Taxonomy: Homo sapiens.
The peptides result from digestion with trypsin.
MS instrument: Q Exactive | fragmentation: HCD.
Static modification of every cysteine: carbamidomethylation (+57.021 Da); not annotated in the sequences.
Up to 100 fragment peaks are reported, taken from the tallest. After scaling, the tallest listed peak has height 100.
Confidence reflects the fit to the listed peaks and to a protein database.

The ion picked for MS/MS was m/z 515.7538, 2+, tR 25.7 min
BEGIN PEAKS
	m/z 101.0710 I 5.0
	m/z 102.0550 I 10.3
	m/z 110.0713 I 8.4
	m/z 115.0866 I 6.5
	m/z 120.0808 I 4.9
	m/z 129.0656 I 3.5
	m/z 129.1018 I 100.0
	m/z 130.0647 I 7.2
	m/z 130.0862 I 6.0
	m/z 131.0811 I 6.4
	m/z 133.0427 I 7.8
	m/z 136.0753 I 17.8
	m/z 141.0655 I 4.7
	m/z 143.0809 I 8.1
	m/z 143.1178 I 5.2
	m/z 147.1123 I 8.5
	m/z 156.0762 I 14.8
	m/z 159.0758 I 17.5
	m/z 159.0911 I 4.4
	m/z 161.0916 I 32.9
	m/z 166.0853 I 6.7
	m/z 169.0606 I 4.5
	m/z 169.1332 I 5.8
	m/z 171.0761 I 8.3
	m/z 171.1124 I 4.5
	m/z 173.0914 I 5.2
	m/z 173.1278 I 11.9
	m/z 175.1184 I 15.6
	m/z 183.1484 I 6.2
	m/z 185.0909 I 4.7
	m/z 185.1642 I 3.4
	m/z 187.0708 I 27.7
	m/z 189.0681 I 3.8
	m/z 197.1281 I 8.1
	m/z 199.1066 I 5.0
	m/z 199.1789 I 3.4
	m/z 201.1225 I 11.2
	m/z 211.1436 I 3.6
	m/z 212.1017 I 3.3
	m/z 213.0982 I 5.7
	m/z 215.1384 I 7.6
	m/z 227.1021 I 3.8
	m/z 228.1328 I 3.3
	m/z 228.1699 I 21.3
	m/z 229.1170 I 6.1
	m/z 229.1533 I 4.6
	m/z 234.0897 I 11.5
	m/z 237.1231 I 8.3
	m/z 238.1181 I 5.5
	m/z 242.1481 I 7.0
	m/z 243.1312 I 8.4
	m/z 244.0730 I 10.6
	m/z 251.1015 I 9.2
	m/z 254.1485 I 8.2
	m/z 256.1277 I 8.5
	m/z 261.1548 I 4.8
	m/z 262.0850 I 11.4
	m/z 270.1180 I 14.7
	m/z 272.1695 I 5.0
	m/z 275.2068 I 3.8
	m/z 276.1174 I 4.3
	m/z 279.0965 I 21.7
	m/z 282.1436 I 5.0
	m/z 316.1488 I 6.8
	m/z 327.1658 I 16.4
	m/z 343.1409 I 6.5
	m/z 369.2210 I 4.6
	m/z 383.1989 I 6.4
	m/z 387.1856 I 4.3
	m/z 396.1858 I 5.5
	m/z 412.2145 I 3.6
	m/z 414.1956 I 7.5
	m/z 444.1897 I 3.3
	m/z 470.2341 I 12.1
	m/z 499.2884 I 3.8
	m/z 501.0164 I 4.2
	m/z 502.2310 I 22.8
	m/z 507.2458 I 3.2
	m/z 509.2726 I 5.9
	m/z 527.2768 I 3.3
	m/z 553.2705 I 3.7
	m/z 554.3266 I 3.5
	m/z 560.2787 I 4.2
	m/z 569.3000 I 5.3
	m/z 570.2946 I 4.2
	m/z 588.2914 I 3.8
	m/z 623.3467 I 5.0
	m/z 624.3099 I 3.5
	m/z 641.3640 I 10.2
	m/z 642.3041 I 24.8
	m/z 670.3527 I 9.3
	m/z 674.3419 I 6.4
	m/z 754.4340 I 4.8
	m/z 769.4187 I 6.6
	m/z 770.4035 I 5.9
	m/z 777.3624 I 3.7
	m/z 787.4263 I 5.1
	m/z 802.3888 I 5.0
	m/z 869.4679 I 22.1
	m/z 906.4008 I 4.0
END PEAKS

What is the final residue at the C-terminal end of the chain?
Histidine (H)

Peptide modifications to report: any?
Modifications to report: none.

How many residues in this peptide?
The peptide is 10 residues long.

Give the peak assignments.
156.0762 [y1 +H] | 213.0982 [y2 +G] | 270.1180 [y3 +G] | 383.1989 [y4 +I] | 470.2341 [y5 +S] | 569.3000 [y6 +V] | 670.3527 [y7 +T] | 769.4187 [y8 +V] | 262.0850 [b2 +CT] | 244.0730 [b2-18] | 343.1409 [b3-18] | 444.1897 [b4-18] | 133.0427 [a1] | 234.0897 [a2] | 507.2458 [precursor-17(2+)] | 110.0713 [imm(H)]

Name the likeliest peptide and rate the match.
#1 CTVTVSIGGH - firm, 99%

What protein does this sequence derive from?
Filamin-A (FLNA, P21333), residues 1645 to 1654.

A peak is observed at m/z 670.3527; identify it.
The signal at m/z 670.3527 is annotated y7: the last 7 residues (TVSIGGH), charge 1+.

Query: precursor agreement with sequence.
The error is +1.7 ppm, given a calculated m/z of 515.7529.

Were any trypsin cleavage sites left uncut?
The peptide contains none.